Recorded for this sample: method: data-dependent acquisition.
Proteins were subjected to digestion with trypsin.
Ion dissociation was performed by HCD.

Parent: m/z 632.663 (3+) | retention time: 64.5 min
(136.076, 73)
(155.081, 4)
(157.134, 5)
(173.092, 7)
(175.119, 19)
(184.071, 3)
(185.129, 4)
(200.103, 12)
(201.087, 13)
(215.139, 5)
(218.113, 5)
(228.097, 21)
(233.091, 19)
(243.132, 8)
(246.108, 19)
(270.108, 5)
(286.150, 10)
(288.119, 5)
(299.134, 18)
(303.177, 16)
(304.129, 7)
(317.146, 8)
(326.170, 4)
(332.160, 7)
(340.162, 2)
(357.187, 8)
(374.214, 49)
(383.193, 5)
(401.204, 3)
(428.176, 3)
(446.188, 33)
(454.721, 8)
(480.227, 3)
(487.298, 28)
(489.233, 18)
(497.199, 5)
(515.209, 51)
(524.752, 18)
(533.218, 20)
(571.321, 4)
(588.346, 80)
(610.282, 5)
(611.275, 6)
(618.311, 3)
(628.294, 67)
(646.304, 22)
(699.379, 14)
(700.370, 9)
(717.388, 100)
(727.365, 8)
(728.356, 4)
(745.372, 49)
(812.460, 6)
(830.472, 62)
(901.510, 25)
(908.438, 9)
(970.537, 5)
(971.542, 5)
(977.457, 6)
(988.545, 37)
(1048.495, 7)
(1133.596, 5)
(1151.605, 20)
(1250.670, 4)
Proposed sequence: [Carbamidomethyl]-STAESIVYSALETLAQR
Probability: 65%
Other contenders: other - 35%
Measured neutral mass: 1894.967 Da
Fragment matches:
717.388	y6+
588.346	y5+
136.076	immonium Y
628.294	b6-H2O+
830.472	y7+
515.209	b5-H2O+
745.372	b7+
374.214	y3+
988.545	y9+
446.188	b4+
487.298	y4+
901.510	y8+
646.304	b6+
228.097	b2-H2O+
533.218	b5+
1151.605	y10+
246.108	b2+
175.119	y1+
299.134	b3-H2O+
303.177	y2+
699.379	y6-H2O+
201.087	AE internal
200.103	AQ internal
286.150	y2-NH3+
908.438	b8+
727.365	b7-H2O+
243.132	LE internal
317.146	b3+
357.187	y3-NH3+
173.092	TA internal
1048.495	b10-H2O+
812.460	y7-H2O+
977.457	b9-H2O+
215.139	TL internal
218.113	a2+
288.119	AES internal
270.108	AES-H2O internal
1133.596	y10-H2O+
970.537	y9-H2O+
971.542	y9-H2O+ isotope
157.134	AL-CO internal
185.129	AL internal
1250.670	y11+
155.081	TA-H2O internal
571.321	y5-NH3+
618.311	a6+
401.204	AESI internal
428.176	b4-H2O+